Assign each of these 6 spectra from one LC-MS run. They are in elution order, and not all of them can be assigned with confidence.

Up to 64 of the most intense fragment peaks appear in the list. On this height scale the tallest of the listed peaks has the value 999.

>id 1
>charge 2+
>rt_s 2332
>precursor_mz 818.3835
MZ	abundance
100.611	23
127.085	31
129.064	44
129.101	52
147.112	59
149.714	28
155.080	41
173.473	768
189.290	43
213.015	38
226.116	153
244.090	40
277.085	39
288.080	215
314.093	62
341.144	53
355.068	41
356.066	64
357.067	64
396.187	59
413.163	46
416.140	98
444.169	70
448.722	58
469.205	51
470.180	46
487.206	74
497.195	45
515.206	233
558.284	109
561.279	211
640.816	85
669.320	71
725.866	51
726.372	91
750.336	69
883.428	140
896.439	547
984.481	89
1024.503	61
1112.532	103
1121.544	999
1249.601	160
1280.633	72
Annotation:
147.112,y1 +K
558.284,y6
726.372,y8 +PA
896.439,y10 +P[+15.9949]G
448.722,y10 2+
1024.503,y12 +GA
1121.544,y13 +P
561.279,y13 2+
1249.601,y15 +GA
288.080,b3 +DGD
444.169,b5 +VG
515.206,b6 +A
129.101,y1-H2O
497.195,b6-H2O
127.085,int PG-CO
129.064,int GA
155.080,int PG
226.116,int GAP
396.187,int PGAP[+15.9949]G
Interpretation: DGDVGAPGAP[+15.9949]GPAGPAGEK
Confidence: leaning
Alternative assignments: none in contention

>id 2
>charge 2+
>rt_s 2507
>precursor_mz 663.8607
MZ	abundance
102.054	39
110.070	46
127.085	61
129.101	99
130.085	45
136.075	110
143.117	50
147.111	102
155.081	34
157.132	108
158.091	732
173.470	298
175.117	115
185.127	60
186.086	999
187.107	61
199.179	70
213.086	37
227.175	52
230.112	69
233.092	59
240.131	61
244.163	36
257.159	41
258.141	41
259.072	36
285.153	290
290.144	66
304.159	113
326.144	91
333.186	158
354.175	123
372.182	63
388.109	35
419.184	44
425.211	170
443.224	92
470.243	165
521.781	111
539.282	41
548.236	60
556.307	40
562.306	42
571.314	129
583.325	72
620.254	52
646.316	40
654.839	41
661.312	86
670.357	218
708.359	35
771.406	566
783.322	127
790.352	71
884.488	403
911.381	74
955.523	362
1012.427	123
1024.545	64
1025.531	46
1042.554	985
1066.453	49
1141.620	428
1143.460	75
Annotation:
175.117,y1 +R
333.186,y3 +GT
470.243,y4 +H
583.325,y5 +L
670.357,y6 +S
771.406,y7 +T
884.488,y8 +L
955.523,y9 +A
1042.554,y10 +S
521.781,y10 2+
1141.620,y11 +V
571.314,y11 2+
186.086,b2 +[+57.0215]-GA
285.153,b3 +V
372.182,b4 +S
443.224,b5 +A
556.307,b6 +L
1024.545,y10-H2O
1025.531,y10-NH3
562.306,y11-H2O 2+
354.175,b4-H2O
425.211,b5-H2O
158.091,a2
257.159,a3
157.132,int AL-CO
185.127,int AL
187.107,int VS
240.131,int AVS-H2O
258.141,int AVS
110.070,imm. H
Interpretation: [+57.0215]-GAVSALTSLHGTR
Confidence: leaning
Alternative assignments: none in contention

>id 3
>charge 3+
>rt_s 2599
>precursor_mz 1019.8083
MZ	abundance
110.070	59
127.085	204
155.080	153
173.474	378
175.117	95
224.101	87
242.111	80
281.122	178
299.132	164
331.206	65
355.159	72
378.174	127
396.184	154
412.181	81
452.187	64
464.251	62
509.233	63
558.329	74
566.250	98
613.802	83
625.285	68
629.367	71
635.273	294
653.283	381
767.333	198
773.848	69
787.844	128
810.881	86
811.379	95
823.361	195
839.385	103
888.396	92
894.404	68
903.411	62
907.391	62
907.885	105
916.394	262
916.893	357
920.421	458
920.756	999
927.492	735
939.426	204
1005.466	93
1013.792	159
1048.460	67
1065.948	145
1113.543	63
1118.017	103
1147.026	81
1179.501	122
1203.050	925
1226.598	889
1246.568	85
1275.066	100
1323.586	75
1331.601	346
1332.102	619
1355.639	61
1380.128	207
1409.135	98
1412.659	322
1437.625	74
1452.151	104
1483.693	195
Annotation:
175.117,y1 +R
331.206,y3 +GV
558.329,y6 +GAV
629.367,y7 +A
927.492,y10 +P[+15.9949]GQ
464.251,y10 2+
1113.543,y12 +GE
1226.598,y13 +P[+15.9949]
613.802,y13 2+
1355.639,y14 +E
1412.659,y15 +G
1483.693,y16 +A
810.881,y17 2+ +H
839.385,y18 2+ +G
1005.466,y21 2+ +GFQ
1118.017,y23 2+ +PQ
1203.050,y25 2+ +P[+15.9949]G
1246.568,y26 2+ +S
1331.601,y28 2+ +P[+15.9949]G
1380.128,y29 2+ +P
939.426,y30 3+ +G
1452.151,y31 2+ +S
155.080,b2 +GP
242.111,b3 +S
299.132,b4 +G
396.184,b5 +P
509.233,b6 +P[+15.9949]
566.250,b7 +G
653.283,b8 +S
1048.460,b12
1437.625,b16
787.844,b17 2+ +H
916.394,b20 2+ +AGE
1065.948,b23 2+ +P[+15.9949]GE
224.101,b3-H2O
281.122,b4-H2O
378.174,b5-H2O
635.273,b8-H2O
907.391,b20-H2O 2+
907.885,b20-NH3 2+
127.085,a2
625.285,a8
1013.792,precursor-H2O 3+
355.159,int SGPP[+15.9949]
110.070,imm. H
811.379,y17 2+ iso1
916.893,b20 2+ iso1
1332.102,y28 2+ iso1
Interpretation: GPSGPP[+15.9949]GSP[+15.9949]GPQGFQGHAGEP[+15.9949]GEP[+15.9949]GQAGAVGVR
Confidence: leaning
Alternative assignments: PGSGPP[+15.9949]GSP[+15.9949]GPQGFQGHAGEP[+15.9949]GEP[+15.9949]GQAGAVGVR - doubtful
Two adjacent residues could be the other way round.

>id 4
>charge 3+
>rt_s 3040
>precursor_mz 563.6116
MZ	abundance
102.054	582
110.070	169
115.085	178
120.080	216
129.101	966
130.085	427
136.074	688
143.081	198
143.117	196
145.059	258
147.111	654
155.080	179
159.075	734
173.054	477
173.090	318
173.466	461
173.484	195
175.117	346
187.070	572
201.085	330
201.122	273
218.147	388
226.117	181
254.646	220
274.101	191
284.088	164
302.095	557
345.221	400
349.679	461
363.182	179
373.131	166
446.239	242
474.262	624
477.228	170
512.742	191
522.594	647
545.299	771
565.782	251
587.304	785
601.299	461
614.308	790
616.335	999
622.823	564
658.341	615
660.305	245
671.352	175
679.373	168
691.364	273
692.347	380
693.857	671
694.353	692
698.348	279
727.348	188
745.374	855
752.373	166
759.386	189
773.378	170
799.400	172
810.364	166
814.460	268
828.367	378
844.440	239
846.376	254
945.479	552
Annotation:
147.111,y1 +K
218.147,y2 +A
446.239,y4 +PM
773.378,y7 +PET
587.304,y10 2+ +PFR
622.823,y11 2+ +A
658.341,y12 2+ +A
693.857,y13 2+ +A
173.054,b2 +DG
302.095,b3 +E
373.131,b4 +A
129.101,y1-H2O
130.085,y1-NH3
201.122,y2-NH3
614.308,y11-NH3 2+
284.088,b3-H2O
145.059,a2
274.101,a3
102.054,imm. E
120.080,imm. F
694.353,y13 2+ iso1
Interpretation: DGEAAAPFRPETPMAK selected as M+1
Confidence: confident
Alternative assignments: none in contention
Calculated monoisotopic mass: 1686.8036 Da | Protein: Long-chain specific acyl-CoA dehydrogenase, mitochondrial (ROHU_022555, A0A498N4S4) | Position in protein: 39-54 | Organism: Labeo rohita

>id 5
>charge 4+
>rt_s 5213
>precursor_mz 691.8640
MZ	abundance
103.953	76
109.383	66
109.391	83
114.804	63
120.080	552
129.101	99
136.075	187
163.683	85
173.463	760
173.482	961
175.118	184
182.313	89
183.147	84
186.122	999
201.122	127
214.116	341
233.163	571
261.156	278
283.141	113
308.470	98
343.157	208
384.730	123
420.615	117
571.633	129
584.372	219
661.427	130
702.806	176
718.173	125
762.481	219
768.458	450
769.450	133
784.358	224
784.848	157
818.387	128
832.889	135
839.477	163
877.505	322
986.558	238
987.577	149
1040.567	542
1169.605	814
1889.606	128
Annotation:
584.372,y5
768.458,y7 +PS
384.730,y7 2+
839.477,y8 +A
986.558,y9 +F
261.156,b2 +FI
784.358,b13 2+
832.889,b14 2+ +P
129.101,y1-H2O
233.163,a2
120.080,imm. F
Interpretation: FIIDGWHEKDPDNPLFAPSPLLNK selected as M+1
Confidence: fairly confident
Alternative assignments: none in contention
Calculated monoisotopic mass: 2762.4068 Da

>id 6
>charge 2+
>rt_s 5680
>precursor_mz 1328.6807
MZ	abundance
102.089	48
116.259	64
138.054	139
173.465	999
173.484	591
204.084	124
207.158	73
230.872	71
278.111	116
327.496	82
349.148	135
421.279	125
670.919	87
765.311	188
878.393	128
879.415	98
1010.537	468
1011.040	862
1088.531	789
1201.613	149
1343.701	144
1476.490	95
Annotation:
765.311,y6
878.393,y7 +L
1088.531,y9 +PL
1201.613,y10 +L
1343.701,y12 +AA
1010.537,y18 2+
278.111,b2 +YN
349.148,b3 +A
421.279,int PPLL
1011.040,y18 2+ iso1
Interpretation: YNAADTPPLLQQAALPLLTNDQC[+57.0215]K selected as M+1
Confidence: fairly confident
Alternative assignments: none in contention
Calculated monoisotopic mass: 2654.3374 Da

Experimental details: The sample analysed here came from Labeo rohita. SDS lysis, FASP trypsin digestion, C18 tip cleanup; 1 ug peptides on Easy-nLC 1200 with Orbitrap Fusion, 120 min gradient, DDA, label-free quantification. The sample: material: intestine tissue; treatment: vehicle (PBS injection); time: 48 hours post infection. For digestion, trypsin was used. Fragment spectra were generated by HCD and measured on Orbitrap Fusion.